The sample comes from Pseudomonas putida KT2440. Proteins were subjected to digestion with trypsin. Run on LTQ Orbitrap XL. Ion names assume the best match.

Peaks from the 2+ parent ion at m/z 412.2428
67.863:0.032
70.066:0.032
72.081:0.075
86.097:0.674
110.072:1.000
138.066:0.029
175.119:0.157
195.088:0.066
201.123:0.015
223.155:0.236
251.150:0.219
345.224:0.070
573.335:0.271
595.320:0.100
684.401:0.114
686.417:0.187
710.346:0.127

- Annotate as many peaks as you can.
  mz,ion
175.12,y1
345.22,y3
573.34,y5
686.42,y6
251.15,b2
223.16,a2
72.08,Imm-V
86.10,Imm-L/I
110.07,Imm-H

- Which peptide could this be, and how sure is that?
  HLLDAVR, 0.95

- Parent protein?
  DUF4917 domain-containing protein (PP_1406, Q88N10), residues 268 to 274.

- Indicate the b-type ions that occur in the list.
  b2.

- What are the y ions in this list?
  y1, y3, y5 and y6.

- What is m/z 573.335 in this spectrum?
  The peak at m/z 573.335 is y5: the last 5 residues (LDAVR), charge 1+.